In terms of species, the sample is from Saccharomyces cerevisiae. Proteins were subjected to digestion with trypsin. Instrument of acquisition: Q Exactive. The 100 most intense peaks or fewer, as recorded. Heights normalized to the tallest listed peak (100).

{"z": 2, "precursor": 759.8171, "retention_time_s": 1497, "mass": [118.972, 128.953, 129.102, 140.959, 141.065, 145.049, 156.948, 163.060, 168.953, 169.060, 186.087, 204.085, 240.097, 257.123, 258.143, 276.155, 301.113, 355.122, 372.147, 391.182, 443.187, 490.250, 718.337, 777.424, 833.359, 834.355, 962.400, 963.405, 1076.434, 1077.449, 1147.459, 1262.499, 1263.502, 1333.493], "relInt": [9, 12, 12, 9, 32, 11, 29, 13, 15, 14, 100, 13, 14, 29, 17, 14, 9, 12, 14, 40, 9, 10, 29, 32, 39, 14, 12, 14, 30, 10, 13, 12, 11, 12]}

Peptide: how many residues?
It contains 14 residues.

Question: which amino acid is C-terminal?
Lysine, symbol K.

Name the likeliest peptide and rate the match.
ANADANEDNNVDEK
Certainty: 99%

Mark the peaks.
[(186.087, "b2+"), (391.182, "y3+"), (833.359, "y7+"), (1076.434, "y9+"), (718.337, "y6+"), (257.123, "b3+"), (258.143, "y2-H2O+"), (834.355, "y7+ isotope"), (963.405, "y8+ isotope"), (169.060, "b2-NH3+"), (372.147, "b4+"), (276.155, "y2+"), (240.097, "b3-NH3+"), (1147.459, "y10+"), (129.102, "y1-H2O+"), (355.122, "b4-NH3+"), (1262.499, "y11+"), (962.400, "y8+"), (1263.502, "y11+ isotope"), (490.250, "y4+"), (443.187, "b5+"), (301.113, "int(NAD)")]

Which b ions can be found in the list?
b2, b3, b4 and b5.